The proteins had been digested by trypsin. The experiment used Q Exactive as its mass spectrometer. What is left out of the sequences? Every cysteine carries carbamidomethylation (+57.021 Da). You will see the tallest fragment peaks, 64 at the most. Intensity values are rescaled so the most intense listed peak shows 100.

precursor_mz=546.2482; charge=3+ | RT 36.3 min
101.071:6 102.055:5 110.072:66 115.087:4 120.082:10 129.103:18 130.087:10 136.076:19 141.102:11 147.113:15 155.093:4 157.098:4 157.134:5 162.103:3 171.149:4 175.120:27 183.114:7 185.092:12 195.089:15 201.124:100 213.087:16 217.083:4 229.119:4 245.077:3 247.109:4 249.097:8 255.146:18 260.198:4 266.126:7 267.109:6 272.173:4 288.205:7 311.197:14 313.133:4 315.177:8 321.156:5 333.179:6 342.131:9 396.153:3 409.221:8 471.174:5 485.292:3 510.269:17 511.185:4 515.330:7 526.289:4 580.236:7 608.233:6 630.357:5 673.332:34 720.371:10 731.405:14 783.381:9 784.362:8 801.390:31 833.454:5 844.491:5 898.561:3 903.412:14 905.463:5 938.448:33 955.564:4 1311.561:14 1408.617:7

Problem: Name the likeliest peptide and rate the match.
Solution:
1. DIPDEEHQYTAYR (confidence 0.99)

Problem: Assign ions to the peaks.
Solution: 101.071 imm Q | 102.055 imm E | 110.072 imm H | 136.076 imm Y | 175.120 y1 | 185.092 internal PD-CO | 201.124 a2 | 213.087 internal PD | 217.083 internal DE-CO | 229.119 b2 | 245.077 internal DE | 249.097 internal EH-H2O | 266.126 internal HQ | 267.109 internal EH | 321.156 y2-NH3 | 342.131 internal PDE | 396.153 internal EEH | 409.221 y3 | 471.174 internal PDEE | 510.269 y4 | 608.233 internal PDEEH | 673.332 y5 | 783.381 y6-H2O | 784.362 y6-NH3 | 801.390 y6 | 938.448 y7 | 1311.561 y10 | 1408.617 y11